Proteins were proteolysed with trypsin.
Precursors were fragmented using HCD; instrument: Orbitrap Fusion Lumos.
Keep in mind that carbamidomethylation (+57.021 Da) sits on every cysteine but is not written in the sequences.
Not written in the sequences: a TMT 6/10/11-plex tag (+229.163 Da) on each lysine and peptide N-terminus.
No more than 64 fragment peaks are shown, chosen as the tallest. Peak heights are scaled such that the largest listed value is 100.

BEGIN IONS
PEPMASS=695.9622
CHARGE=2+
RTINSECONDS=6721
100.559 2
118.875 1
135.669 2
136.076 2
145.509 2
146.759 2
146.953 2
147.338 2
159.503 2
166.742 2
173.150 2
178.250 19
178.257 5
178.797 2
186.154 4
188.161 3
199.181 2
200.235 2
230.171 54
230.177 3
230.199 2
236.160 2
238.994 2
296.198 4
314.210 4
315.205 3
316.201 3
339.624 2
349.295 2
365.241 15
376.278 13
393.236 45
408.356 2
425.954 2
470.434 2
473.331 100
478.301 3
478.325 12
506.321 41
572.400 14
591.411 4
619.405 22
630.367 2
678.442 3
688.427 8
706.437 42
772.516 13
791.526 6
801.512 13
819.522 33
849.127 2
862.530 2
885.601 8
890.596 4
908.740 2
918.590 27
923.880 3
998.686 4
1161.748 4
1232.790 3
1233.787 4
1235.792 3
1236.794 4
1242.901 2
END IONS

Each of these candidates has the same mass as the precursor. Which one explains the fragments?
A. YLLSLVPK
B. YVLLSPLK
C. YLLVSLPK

Result: A, YLLSLVPK. Totals of matched b and y ions: 12 for A, 3 for B and 9 for C.

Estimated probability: 99%
Labelled peaks:
m/z 136.08: imm. Y
m/z 230.17: tag ion
m/z 296.20: internal LLS-H2O
m/z 314.21: internal LLS
m/z 365.24: a1
m/z 376.28: y1
m/z 393.24: b1
m/z 473.33: y2
m/z 478.33: a2
m/z 506.32: b2
m/z 572.40: y3
m/z 591.41: a3
m/z 619.41: b3
m/z 678.44: a4
m/z 688.43: b4-H2O
m/z 706.44: b4
m/z 772.52: y5
m/z 791.53: a5
m/z 801.51: b5-H2O
m/z 819.52: b5
m/z 885.60: y6
m/z 890.60: a6
m/z 918.59: b6
m/z 998.69: y7